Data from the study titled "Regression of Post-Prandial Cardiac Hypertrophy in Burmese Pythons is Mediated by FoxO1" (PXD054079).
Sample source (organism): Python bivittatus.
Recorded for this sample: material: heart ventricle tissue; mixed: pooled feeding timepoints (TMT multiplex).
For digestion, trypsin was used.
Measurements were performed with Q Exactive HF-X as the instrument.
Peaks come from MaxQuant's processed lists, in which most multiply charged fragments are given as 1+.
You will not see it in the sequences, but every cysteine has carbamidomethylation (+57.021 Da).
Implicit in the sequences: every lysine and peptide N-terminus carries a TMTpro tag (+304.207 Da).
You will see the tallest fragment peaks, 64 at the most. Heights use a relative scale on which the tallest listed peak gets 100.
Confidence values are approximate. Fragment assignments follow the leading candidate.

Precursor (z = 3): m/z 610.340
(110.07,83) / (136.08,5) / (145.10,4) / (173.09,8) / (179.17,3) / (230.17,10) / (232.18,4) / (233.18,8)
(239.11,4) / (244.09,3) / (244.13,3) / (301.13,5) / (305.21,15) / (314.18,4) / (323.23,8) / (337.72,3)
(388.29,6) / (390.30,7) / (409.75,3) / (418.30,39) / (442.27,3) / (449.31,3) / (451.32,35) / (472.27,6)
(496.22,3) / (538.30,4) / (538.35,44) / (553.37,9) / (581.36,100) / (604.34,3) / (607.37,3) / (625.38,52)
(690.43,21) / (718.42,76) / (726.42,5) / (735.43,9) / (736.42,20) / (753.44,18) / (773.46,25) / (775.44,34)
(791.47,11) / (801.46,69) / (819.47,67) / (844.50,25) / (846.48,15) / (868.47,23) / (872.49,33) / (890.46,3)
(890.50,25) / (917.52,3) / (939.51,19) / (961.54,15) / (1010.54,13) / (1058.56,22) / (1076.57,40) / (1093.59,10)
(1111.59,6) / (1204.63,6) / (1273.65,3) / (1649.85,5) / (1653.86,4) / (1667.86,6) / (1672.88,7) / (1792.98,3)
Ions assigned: 451.32 = y1, 538.35 = y2, 625.38 = y3, 753.44 = y4, 868.47 = y5, 939.51 = y6, 1010.54 = y7, 1111.59 = y8, 418.30 = b1, 581.36 = b2, 718.42 = b3, 819.47 = b4, 890.50 = b5, 961.54 = b6, 1076.57 = b7, 1204.63 = b8, 607.37 = y3-H2O, 735.43 = y4-H2O, 736.42 = y4-NH3, 801.46 = b4-H2O, 872.49 = b5-H2O, 472.27 = b6-H2O++, 1058.56 = b7-H2O, 1273.65 = b9-H2O, 390.30 = a1, 553.37 = a2, 690.43 = a3, 791.47 = a4, 604.34 = p-H2O+++, 145.10 = int. TA-CO, 173.09 = int. TA, 239.11 = int. HT, 244.09 = int. DQ, 244.13 = int. TAA, 301.13 = int. YH, 110.07 = Imm-H, 136.08 = Imm-Y, 305.21 = intact tag
Candidates:
1. LYHTAADQSSK (very high, 99%)
Mods: only the fixed ones; Elemental formula: C68[13C]14H131N17[15N]4O25; Intensity explained: 82%; Bond coverage: 10 of 10; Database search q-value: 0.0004; Protein's organism: Python bivittatus; Observed mass: 1827.998 Da